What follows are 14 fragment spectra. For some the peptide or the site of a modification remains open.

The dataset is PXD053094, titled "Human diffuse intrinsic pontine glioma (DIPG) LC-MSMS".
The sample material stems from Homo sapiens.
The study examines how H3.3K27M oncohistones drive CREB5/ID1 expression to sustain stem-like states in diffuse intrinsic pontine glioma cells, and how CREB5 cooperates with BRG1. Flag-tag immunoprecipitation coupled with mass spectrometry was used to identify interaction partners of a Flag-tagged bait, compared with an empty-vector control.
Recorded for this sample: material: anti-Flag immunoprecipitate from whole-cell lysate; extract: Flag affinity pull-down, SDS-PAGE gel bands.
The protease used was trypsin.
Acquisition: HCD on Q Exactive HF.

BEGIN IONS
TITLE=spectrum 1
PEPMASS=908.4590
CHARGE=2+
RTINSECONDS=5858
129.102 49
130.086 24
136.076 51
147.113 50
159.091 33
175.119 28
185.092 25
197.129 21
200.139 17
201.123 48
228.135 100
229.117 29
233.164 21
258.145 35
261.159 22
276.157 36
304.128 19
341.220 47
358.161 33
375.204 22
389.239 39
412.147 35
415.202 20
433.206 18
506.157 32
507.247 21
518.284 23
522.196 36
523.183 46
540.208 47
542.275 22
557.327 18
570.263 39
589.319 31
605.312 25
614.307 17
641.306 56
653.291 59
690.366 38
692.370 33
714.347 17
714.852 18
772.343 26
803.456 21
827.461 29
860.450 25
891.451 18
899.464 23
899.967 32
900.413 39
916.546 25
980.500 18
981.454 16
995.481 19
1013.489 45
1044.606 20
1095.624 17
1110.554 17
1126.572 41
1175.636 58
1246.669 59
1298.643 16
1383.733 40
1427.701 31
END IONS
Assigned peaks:
y1 147.113
y3 412.147
y4 540.208
y5 653.291
b2 228.135
b3 341.220
y1-H2O 129.102
y1-NH3 130.086
y4-H2O 522.196
y4-NH3 523.183
a2 200.139
int(NLF) 375.204
imm(Y) 136.076
Possible sequences:
  LNLFYLANDVIQNC(triox)K - 0.35
  another sequence or form - 0.65

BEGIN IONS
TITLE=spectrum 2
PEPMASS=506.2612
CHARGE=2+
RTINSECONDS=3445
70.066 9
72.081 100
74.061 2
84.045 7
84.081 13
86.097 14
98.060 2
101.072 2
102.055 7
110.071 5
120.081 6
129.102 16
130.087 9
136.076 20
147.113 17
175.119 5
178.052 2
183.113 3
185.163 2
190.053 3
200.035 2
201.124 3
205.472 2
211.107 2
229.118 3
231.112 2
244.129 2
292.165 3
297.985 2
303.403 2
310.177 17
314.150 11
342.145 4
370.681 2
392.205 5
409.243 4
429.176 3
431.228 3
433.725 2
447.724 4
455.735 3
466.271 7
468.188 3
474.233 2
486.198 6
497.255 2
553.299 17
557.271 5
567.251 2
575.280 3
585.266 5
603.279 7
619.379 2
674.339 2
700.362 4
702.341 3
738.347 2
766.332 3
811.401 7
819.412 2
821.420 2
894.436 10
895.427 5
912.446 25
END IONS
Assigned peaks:
y1 147.113
y2 310.177
y3 409.243
y4 466.271
y5 553.299
y6 700.362
y7²⁺ 392.205
y8 912.446
b2 229.118
b6 603.279
b7 702.341
y1-H2O 129.102
y1-NH3 130.087
y2-H2O 292.165
y8-H2O 894.436
y8-NH3 895.427
y8-H2O²⁺ 447.724
b2-H2O 211.107
b6-H2O 585.266
a2 201.124
a6 575.280
precursor-H2O²⁺ 497.255
int(T(-h2o)F) 231.112
int(SGV) 244.129
imm(V) 72.081
imm(E-H2O) 84.045
imm(K-NH3) 84.081
imm(E) 102.055
imm(F) 120.081
imm(Y) 136.076
Possible sequences:
  VET(-h2o)FSGVYK - 0.85
  VE(-h2o)TFSGVYK - 0.05
The fragments leave the site open.

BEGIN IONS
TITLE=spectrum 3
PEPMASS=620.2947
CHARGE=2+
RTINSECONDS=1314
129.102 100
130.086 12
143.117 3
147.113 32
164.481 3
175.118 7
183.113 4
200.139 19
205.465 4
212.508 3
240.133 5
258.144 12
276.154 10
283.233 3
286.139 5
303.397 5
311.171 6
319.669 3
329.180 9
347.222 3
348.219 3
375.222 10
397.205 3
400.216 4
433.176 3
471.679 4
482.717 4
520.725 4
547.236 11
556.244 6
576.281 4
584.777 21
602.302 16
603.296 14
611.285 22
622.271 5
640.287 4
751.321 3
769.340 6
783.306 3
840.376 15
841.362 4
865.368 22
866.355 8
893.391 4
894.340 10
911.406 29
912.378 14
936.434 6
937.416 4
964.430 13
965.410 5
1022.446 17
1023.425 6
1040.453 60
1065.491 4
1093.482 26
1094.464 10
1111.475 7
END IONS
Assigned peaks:
y1 147.113
y2 276.154
y3 375.222
y5 640.287
y6 769.340
y7 840.376
y8 911.406
y9 1040.453
y9²⁺ 520.725
y10²⁺ 584.777
b2 200.139
b3 329.180
b4 400.216
b8 865.368
b9 964.430
b9²⁺ 482.717
b10 1093.482
b10²⁺ 547.236
y1-H2O 129.102
y1-NH3 130.086
y2-H2O 258.144
y5-H2O 622.271
y6-H2O 751.321
y8-H2O 893.391
y9-H2O 1022.446
y9-NH3 1023.425
b2-NH3 183.113
b3-H2O 311.171
a9 936.434
precursor-H2O²⁺ 611.285
Possible sequences:
  AKEAAEQDVEK with a sodium ion in place of a proton (+21.982 Da) (unlocalised) - 0.90

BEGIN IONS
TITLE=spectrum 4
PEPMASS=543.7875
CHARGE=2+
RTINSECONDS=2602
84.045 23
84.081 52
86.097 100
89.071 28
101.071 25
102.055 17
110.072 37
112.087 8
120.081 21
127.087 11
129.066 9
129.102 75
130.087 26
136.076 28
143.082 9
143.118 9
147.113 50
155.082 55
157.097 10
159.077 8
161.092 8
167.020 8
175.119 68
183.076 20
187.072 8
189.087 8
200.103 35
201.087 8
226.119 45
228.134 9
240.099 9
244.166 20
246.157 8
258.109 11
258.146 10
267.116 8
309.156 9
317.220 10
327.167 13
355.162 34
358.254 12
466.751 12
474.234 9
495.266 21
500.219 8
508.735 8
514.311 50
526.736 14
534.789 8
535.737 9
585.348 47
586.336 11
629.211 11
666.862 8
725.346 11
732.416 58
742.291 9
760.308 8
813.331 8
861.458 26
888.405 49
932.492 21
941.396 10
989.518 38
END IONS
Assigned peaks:
y1 175.119
y4 514.311
y5 585.348
y6 732.416
y7 861.458
y8 932.492
y8²⁺ 466.751
y9 989.518
y9²⁺ 495.266
b2 155.082
b3 226.119
b4 355.162
a2 127.087
a4 327.167
precursor-H2O²⁺ 534.789
int(GAE-H2O) 240.099
int(GAE) 258.109
imm(E-H2O) 84.045
imm(K-NH3) 84.081
imm(E) 102.055
imm(R-NH3) 112.087
imm(F) 120.081
Possible sequences:
  PGAEFAPNKR - 0.99

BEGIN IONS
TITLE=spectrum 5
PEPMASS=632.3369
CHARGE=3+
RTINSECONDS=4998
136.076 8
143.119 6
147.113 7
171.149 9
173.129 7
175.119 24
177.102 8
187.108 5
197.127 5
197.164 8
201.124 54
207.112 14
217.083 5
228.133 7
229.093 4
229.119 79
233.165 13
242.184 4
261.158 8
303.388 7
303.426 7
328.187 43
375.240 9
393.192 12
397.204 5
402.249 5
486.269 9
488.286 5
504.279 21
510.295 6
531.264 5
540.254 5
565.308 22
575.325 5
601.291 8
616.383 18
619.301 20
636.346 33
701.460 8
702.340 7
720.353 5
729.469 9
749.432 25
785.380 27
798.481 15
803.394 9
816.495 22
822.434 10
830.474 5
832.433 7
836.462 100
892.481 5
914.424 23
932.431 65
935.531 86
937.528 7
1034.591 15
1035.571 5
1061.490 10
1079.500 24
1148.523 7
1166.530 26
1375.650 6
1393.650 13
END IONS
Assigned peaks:
y1 175.119
y3 375.240
y4 504.279
y5 619.301
y6 720.353
y7 803.394
y8 932.431
y9 1079.500
y9²⁺ 540.254
y10 1166.530
y13 1393.650
b2 242.184
b6 616.383
b7 729.469
b8 816.495
y4-H2O 486.269
y5-H2O 601.291
y6-H2O 702.340
y7-H2O 785.380
y7-H2O²⁺ 393.192
y8-H2O 914.424
y9-H2O 1061.490
y10-H2O 1148.523
y13-H2O 1375.650
b8-H2O 798.481
int(IGG) 228.133
Possible sequences:
  KLFIGGLSFET(-h2o)TDESLR - 0.65
  KLFIGGLSFETT(-h2o)DESLR - 0.15
  another sequence or form - 0.20
The fragments leave the site open.

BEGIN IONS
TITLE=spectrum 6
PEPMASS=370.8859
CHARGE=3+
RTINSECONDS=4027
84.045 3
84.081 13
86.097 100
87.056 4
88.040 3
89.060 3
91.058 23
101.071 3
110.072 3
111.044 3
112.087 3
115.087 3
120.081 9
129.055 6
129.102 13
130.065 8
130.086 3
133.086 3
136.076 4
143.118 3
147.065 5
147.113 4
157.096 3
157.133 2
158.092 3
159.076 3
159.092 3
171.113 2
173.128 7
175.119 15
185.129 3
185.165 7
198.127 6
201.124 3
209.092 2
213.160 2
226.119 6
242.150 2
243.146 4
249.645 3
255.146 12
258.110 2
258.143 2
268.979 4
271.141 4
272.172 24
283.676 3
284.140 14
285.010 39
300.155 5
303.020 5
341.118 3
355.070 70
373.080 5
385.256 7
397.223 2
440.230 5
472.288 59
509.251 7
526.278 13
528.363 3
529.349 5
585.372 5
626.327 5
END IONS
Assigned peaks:
y1 175.119
y2 272.172
y3 385.256
y4 472.288
y5 585.372
b2 243.146
b4 526.278
y1-NH3 158.092
y2-NH3 255.146
b2-NH3 226.119
b4-NH3 509.251
a1 87.056
int(IS-CO) 173.128
int(IS) 201.124
int(PW) 284.140
int(PWI) 397.223
imm(K-NH3) 84.081
imm(L/I) 86.097
imm(R-NH3) 112.087
imm(W) 159.092
Possible sequences:
  NKPWISLPR - 0.99

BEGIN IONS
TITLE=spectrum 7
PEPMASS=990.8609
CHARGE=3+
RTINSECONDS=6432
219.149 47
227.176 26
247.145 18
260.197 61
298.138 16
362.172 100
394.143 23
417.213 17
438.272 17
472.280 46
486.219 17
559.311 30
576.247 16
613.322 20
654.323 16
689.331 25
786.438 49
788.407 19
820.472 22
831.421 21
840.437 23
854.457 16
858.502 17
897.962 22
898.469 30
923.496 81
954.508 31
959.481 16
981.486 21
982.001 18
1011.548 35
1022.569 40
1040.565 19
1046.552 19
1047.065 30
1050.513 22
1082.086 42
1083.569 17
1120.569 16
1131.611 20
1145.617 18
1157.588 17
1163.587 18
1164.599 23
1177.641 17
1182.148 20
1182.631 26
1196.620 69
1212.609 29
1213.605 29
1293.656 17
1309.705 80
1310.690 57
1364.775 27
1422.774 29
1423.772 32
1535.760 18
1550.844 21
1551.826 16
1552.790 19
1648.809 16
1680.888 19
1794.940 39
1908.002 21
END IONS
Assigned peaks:
y2 260.197
y4 472.280
y5 559.311
y8 786.438
y9 923.496
y10 1022.569
y11 1196.620
y12 1309.705
y13 1422.774
y14 1550.844
y15²⁺ 840.437
y16 1794.940
y16²⁺ 897.962
y17 1908.002
y17²⁺ 954.508
y19²⁺ 1046.552
y20²⁺ 1082.086
y21²⁺ 1131.611
y22²⁺ 1182.148
b2 247.145
b3 362.172
b20²⁺ 1120.569
b6-H2O 689.331
b7-H2O 788.407
b19-NH3²⁺ 1083.569
a2 219.149
int(LI) 227.176
int(FDM) 394.143
int(IDEQ) 486.219
y16²⁺ M+1 898.469
y13 M+1 1423.772
Possible sequences:
  VFDMLTVAALIDEQILC(pam)VHGGLSPDIK selected as M+2 - 0.99

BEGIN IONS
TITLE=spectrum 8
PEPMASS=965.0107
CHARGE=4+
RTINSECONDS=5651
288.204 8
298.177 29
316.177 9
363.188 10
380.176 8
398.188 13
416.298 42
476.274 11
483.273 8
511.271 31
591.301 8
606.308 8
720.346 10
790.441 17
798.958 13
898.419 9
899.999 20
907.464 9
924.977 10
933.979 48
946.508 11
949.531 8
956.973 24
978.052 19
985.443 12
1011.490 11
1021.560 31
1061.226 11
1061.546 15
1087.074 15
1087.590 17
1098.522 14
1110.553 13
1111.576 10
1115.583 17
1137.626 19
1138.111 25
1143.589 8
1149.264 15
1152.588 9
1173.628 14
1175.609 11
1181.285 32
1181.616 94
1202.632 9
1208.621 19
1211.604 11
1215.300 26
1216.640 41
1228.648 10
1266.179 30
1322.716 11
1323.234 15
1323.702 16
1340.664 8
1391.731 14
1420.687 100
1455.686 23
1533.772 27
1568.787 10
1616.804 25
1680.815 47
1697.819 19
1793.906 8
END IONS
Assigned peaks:
y3 416.298
y14²⁺ 798.958
y16²⁺ 899.999
y17²⁺ 949.531
y18²⁺ 978.052
y19²⁺ 1021.560
y20²⁺ 1087.074
y21²⁺ 1137.626
y23²⁺ 1216.640
y24²⁺ 1266.179
y25²⁺ 1322.716
y33³⁺ 1181.285
b32³⁺ 1115.583
y14-NH3²⁺ 790.441
b3-H2O 298.177
y33³⁺ M+1 1181.616
Possible sequences:
  LTTPTYGDLNHLVSATMSGVTTSLRFPGQLNAD(-h2o)LRK - 0.25
  LTTPTYGDLNHLVSATMSGVTTS(-h2o)LRFPGQLNADLRK - 0.10
  another sequence or form - 0.65
The fragments leave the site open.

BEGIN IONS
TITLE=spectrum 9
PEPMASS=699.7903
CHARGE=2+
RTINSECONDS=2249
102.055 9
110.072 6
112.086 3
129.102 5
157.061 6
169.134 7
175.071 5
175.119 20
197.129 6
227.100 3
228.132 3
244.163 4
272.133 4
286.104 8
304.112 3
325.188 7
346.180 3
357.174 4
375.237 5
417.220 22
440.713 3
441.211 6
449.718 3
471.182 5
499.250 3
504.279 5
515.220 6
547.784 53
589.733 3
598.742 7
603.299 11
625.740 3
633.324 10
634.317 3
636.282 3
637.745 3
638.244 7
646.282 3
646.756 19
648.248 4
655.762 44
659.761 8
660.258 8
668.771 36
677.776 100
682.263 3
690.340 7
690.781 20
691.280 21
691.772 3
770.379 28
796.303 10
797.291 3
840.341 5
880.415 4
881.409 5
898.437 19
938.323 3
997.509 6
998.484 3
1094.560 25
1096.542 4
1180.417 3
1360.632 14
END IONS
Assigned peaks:
y1 175.119
y3 346.180
y4 417.220
y7 646.282
y11²⁺ 598.742
y2-NH3 272.133
y5-NH3 515.220
y11-H2O²⁺ 589.733
precursor-H2O²⁺ 690.781
precursor-NH3²⁺ 691.280
imm(H) 110.072
imm(R-NH3) 112.086
Possible sequences:
  TTHFVEGGDAGNR plus a calcium ion in place of two protons (+37.947 Da), site not determined - 0.35
  another sequence or form - 0.65

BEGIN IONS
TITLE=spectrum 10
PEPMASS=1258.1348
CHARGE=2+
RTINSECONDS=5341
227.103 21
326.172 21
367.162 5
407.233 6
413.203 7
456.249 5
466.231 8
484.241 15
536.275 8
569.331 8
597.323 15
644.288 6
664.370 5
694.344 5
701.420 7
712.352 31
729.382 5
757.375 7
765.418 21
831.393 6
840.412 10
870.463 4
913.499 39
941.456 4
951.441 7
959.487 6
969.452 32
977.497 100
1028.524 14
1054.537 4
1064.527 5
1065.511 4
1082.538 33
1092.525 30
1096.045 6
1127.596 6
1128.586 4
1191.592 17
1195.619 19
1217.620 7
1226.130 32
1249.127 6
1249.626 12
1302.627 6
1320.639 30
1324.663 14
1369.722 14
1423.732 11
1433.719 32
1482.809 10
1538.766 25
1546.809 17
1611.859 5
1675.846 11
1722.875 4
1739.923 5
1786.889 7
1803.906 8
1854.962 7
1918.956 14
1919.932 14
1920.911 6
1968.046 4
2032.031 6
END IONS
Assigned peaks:
y3 407.233
y4 536.275
y5 664.370
y6 765.418
y8 977.497
y9 1092.525
y10 1191.592
y11 1320.639
y12 1433.719
y13 1546.809
y14 1675.846
y15 1803.906
y17 2032.031
b2 227.103
b3 326.172
b4 413.203
b5 484.241
b6 597.323
b7 712.352
b8 840.412
b9 969.452
b10 1082.538
b11 1195.619
b12 1324.663
b13 1423.732
b14 1538.766
y6-CH4SO 701.420
y8-CH4SO 913.499
y8-H2O 959.487
y9-CH4SO 1028.524
y10-CH4SO 1127.596
y11-H2O 1302.627
y12-CH4SO 1369.722
y13-CH4SO 1482.809
y14-CH4SO 1611.859
y15-NH3 1786.889
b5-H2O 466.231
b7-H2O 694.344
b9-H2O 951.441
b10-H2O 1064.527
b10-NH3 1065.511
a5 456.249
a6 569.331
a9 941.456
a10 1054.537
precursor-CH4SO²⁺ 1226.130
precursor-H2O²⁺ 1249.127
precursor-NH3²⁺ 1249.626
Possible sequences:
  PEVSALDQEIIEVDPDTKEM(ox)LK - 0.99

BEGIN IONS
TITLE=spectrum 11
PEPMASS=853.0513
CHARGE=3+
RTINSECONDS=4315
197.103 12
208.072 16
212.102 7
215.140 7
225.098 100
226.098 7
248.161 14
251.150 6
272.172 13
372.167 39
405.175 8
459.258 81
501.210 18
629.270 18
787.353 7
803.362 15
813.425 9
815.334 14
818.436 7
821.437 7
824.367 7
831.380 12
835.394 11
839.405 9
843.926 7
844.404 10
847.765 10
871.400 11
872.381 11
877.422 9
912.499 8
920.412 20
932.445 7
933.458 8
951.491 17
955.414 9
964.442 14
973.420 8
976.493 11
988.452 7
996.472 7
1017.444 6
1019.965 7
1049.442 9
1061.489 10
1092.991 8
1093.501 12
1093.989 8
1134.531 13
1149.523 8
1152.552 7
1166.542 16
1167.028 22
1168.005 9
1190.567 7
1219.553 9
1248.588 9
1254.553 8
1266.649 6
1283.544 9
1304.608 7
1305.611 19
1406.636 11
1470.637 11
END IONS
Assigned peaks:
y2 248.161
y4 459.258
y18²⁺ 1093.501
y19²⁺ 1167.028
b2 225.098
b3 372.167
b4 501.210
b5 629.270
b7 872.381
b8 973.420
y17-H2O²⁺ 1019.965
b8-H2O 955.414
a2 197.103
int(PN) 212.102
int(TL) 215.140
int(FEQ) 405.175
Possible sequences:
  SHFEQWGTLTDC(pam)VVMRDPNTK and a sodium ion in place of a proton (+21.982 Da), position not fixed by the fragments - 0.40
  another sequence or form - 0.60

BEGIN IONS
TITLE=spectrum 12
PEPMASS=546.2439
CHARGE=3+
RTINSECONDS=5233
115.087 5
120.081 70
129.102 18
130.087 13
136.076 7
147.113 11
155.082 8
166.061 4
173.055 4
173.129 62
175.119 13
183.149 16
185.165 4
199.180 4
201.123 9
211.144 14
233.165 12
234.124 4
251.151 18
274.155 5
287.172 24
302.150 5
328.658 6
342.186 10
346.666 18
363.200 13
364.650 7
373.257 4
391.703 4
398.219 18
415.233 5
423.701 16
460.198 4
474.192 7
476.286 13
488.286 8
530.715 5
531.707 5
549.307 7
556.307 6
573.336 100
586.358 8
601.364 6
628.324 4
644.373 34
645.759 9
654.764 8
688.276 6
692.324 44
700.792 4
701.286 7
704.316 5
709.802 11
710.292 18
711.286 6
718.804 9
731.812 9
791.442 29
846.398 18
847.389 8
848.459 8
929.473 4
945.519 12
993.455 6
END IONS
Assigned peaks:
y1 147.113
y5 549.307
y8²⁺ 531.707
y11²⁺ 718.804
b2 201.123
y1-H2O 129.102
y1-NH3 130.087
y11-H2O²⁺ 709.802
a2 173.129
int(IQFV) 488.286
imm(F) 120.081
Possible sequences:
  SIQFVDWC(pam)PTGFK and a calcium ion in place of two protons (+37.947 Da), position not fixed by the fragments - 0.40
  another sequence or form - 0.60

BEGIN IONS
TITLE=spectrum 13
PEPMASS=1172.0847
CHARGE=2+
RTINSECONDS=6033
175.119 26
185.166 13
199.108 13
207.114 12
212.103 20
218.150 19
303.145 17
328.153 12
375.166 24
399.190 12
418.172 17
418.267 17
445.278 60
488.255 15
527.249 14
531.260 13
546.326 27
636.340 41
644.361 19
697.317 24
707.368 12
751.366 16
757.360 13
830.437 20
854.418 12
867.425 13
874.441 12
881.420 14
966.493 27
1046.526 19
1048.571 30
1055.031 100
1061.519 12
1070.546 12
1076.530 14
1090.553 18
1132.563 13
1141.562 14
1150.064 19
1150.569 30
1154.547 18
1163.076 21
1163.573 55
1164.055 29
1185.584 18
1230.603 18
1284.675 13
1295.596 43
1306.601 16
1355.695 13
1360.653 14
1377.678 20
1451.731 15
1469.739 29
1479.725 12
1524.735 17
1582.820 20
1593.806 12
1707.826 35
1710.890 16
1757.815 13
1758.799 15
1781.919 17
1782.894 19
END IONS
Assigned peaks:
y2 218.150
y4 418.267
y6 636.340
y7 751.366
y10 1048.571
y11 1185.584
y12 1284.675
y13 1355.695
y14 1469.739
y15 1582.820
y16 1710.890
y17 1781.919
y20²⁺ 1055.031
y21²⁺ 1090.553
b8 874.441
b12 1295.596
b14 1479.725
b16 1707.826
y14-H2O 1451.731
y20-NH3²⁺ 1046.526
b11-NH3 1141.562
a2 207.114
precursor-H2O²⁺ 1163.076
precursor-NH3²⁺ 1163.573
int(PT) 199.108
int(PTE) 328.153
int(APTE) 399.190
int(PTEAQ) 527.249
Possible sequences:
  YAPTEAQLNAVDALIDSMSLAK and a sodium ion in place of a proton (+21.982 Da), position not fixed by the fragments - 0.90

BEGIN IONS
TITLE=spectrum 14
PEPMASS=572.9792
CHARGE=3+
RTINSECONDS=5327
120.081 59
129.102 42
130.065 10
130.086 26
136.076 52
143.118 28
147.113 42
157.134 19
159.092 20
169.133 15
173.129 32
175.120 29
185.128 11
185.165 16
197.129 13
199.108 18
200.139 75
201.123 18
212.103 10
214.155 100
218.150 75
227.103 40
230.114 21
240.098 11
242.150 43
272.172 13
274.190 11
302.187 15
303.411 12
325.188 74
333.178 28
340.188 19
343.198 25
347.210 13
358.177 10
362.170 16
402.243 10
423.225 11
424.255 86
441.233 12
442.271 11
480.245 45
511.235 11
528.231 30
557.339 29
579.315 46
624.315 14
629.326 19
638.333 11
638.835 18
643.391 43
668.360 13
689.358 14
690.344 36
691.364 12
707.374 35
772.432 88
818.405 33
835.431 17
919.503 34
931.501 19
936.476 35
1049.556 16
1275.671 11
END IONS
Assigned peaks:
y1 147.113
y2 218.150
y3 333.178
y4 480.245
y5 579.315
y6 707.374
y7 835.431
y8 936.476
y9 1049.556
y11 1275.671
y11²⁺ 638.333
b2 242.150
b3 343.198
b4 442.271
b6 668.360
y1-H2O 129.102
y1-NH3 130.086
y2-H2O 200.139
y2-NH3 201.123
y6-H2O 689.358
y6-NH3 690.344
y7-NH3 818.405
y11-H2O²⁺ 629.326
b3-H2O 325.188
b4-H2O 424.255
a2 214.155
int(VP-CO) 169.133
int(VP) 197.129
int(PE-CO) 199.108
int(TQ-H2O) 212.103
int(PE) 227.103
int(TQ) 230.114
int(PEL) 340.188
int(VFD) 362.170
int(PELT) 441.233
imm(F) 120.081
Possible sequences:
  (cam)-ALTVPELTQQVFDAK - 0.70
  another sequence or form - 0.30